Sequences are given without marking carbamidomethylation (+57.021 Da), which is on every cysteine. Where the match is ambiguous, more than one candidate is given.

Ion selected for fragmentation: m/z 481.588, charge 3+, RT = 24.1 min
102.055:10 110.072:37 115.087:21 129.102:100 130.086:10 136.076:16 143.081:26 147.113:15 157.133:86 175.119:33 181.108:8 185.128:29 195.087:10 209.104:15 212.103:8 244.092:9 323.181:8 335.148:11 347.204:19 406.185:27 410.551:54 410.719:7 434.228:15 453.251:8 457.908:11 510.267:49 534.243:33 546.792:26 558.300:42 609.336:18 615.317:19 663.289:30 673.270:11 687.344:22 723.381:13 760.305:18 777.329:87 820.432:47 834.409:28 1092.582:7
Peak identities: 175.119 -> y_1; 347.204 -> y_3; 510.267 -> y_4; 609.336 -> y_5; 723.381 -> y_6; 820.432 -> y_7; 410.719 -> y_7++; 1092.582 -> y_10; 546.792 -> y_10++; 615.317 -> y_11++; 410.551 -> y_11+++; 434.228 -> y_12+++; 457.908 -> y_13+++; 143.081 -> b_2; 115.087 -> a_2; 110.072 -> immonium H; 136.076 -> immonium Y
Proposed peptide: AAAHGSKPNVYATR
Estimated confidence: 99%
Modified residues: none | Theoretical neutral mass: 1441.7426 Da | Intensity explained: 40% | Bonds covered: 10 of 13 | From protein: Protein-glutamine gamma-glutamyltransferase K (Tgm1, Q9JLF6) | Precursor neutral mass: 1441.742 Da | Residues whose order the peaks leave open: G5-K7, A12-T13

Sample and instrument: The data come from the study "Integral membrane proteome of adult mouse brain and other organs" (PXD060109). Organism of origin: Mus musculus. Recorded for this sample: genotype: wild type; material: spleen; extract: integral membrane fraction (carbonate-extracted); time: adult. Proteolytic enzyme: trypsin.